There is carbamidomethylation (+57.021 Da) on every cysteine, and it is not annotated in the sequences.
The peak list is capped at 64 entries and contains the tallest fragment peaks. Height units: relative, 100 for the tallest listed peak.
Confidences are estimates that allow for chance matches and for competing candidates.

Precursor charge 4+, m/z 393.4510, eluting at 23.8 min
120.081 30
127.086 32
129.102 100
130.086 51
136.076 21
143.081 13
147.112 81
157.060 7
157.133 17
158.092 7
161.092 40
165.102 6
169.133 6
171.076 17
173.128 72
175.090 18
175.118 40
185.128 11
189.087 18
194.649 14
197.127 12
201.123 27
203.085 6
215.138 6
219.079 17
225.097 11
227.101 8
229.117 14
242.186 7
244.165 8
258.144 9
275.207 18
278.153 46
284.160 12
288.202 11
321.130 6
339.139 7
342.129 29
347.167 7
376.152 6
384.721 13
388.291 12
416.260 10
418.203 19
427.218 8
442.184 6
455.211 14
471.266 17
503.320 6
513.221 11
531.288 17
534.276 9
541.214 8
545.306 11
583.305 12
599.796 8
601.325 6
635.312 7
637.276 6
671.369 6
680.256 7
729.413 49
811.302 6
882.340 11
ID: TSLAMNSHPEDLKK, 99%
Mods: none | Elemental formula: C66H111N19O23S | Bond coverage: 9 of 13 | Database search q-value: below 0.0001 | Taxon: Mus musculus | Order not fixed by the main ion series: T1-S2, N6-H8, P9-E10
Annotation: 147.112 is y1 | 275.207 is y2 | 388.291 is y3 | 194.649 is y3 2+ | 503.320 is y4 | 729.413 is y6 | 534.276 is y9 2+ | 599.796 is y10 2+ | 635.312 is y11 2+ | 189.087 is b2 | 129.102 is y1-H2O | 130.086 is y1-NH3 | 171.076 is b2-H2O | 284.160 is b3-H2O | 161.092 is a2 | 321.130 is int. NSH-H2O | 339.139 is int. NSH | 342.129 is int. PED | 455.211 is int. PEDL | 583.305 is int. PEDLK

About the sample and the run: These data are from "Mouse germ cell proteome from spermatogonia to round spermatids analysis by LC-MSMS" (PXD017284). Source species: Mus musculus. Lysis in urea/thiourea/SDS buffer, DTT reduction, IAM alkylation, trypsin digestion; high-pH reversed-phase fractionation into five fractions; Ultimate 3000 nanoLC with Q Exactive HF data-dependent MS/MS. Experimental condition: material: male germ cells; time: round spermatids; fraction: fraction 1. The proteins underwent trypsin digestion. How were the spectra acquired? On Q Exactive HF, using HCD.